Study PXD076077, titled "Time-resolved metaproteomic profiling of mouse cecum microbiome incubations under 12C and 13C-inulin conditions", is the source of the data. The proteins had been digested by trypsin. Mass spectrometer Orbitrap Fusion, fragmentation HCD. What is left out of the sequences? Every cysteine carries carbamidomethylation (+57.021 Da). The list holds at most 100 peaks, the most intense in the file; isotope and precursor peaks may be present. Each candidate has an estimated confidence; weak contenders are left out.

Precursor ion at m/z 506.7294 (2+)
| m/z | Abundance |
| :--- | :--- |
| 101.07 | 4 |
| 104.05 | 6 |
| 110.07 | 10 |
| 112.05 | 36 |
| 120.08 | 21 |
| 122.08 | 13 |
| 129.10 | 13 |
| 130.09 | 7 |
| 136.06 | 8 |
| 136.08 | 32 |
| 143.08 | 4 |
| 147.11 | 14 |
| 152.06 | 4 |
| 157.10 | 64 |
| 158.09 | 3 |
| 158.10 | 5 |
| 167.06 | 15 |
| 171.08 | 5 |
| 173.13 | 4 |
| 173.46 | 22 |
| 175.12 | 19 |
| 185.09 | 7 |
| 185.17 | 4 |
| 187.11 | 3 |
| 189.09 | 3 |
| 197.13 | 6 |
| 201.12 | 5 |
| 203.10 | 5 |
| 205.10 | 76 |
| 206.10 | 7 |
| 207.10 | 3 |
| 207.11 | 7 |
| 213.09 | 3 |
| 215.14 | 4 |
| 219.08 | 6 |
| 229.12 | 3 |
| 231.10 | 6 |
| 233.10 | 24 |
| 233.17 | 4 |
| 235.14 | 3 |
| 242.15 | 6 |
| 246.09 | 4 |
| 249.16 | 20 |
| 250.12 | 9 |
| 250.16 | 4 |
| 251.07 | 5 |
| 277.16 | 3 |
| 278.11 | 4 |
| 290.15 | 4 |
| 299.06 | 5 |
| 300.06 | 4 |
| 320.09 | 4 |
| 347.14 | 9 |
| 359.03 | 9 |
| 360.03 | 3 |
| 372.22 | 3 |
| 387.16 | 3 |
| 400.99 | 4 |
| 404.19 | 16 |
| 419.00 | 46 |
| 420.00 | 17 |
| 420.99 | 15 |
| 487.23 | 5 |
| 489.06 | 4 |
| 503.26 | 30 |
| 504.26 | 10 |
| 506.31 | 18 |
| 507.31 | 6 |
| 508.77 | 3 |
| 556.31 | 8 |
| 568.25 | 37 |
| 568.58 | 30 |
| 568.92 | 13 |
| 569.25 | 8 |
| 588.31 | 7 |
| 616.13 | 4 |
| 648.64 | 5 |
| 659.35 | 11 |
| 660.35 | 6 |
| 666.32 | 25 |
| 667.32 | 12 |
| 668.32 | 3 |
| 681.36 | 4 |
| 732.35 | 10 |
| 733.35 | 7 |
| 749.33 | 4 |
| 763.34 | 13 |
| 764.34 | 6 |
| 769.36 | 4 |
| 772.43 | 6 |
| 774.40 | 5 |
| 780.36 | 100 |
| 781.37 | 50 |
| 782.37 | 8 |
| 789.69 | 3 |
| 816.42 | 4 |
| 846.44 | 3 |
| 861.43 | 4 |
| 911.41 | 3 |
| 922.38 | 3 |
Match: TMNYVNDR - 99%
Molecular formula: C41H65N13O15S
Monoisotopic mass: 1011.4444 Da
Precursor mass error: -0.1 ppm
Matched intensity: 39%
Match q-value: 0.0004
Precursor neutral mass: 1011.444 Da
Residues whose order the peaks leave open: none
Interpreted peaks: 175.12 is y1 | 290.15 is y2 | 404.19 is y3 | 503.26 is y4 | 666.32 is y5 | 780.36 is y6 | 911.41 is y7 | 233.10 is b2 | 347.14 is b3 | 158.09 is y1-NH3 | 387.16 is y3-NH3 | 763.34 is y6-NH3 | 205.10 is a2 | 104.05 is imm. M | 136.08 is imm. Y | 206.10 is a2 isotope | 504.26 is y4 isotope | 667.32 is y5 isotope | 764.34 is y6-NH3 isotope | 781.37 is y6 isotope | 782.37 is y6 2nd isotope